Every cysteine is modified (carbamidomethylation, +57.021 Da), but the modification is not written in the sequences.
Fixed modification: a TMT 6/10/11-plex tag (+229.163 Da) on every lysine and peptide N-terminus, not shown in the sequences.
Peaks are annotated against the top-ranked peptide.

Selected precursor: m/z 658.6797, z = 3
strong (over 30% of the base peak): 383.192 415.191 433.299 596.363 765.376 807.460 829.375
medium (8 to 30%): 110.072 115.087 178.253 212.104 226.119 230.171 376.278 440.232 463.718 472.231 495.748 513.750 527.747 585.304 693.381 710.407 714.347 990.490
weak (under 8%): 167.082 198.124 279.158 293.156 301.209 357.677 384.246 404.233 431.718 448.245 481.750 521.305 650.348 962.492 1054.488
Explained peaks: {"immonium H": 110.072, "int(PQ-CO)": 198.124, "int(PN)": 212.104, "int(PQ)": 226.119, "intact tag": 230.171, "b3++": 293.156, "b1+": 301.209, "b4++": 357.677, "y1+": 376.278, "b2-CH4SO+": 384.246, "y5++": 404.233, "b5++": 415.191, "y2+": 433.299, "b2+": 448.245, "b6++": 463.718, "b3-CH4SO+": 521.305, "b7++": 527.747, "b3+": 585.304, "y3+": 596.363, "b4-CH4SO+": 650.348, "y4-NH3+": 693.381, "y4+": 710.407, "b4+": 714.347, "b5-CH4SO+": 765.376, "y5+": 807.460, "b5+": 829.375, "b7-CH4SO+": 990.490, "b7+": 1054.488}
Assignment: AM[Oxidation]HEDPQIPNYGK
Confidence: 99%
PTMs: oxidation on M2 | Theoretical neutral mass: 1973.0082 Da | Precursor mass error: +4.6 ppm | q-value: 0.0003 | Precursor neutral mass: 1973.017 Da

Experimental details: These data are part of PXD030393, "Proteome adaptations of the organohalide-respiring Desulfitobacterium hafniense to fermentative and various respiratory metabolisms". Sample organism: Desulfitobacterium hafniense DCB-2. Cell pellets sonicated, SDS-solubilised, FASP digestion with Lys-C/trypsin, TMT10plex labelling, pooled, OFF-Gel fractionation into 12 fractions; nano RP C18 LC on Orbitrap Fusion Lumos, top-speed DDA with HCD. Sample conditions: strain: DCB-2; material: cells; extract: OFF-Gel peptide fraction; fraction: 04. The protease used was trypsin. Tandem mass spectra were obtained on Orbitrap Fusion Lumos by means of HCD fragmentation.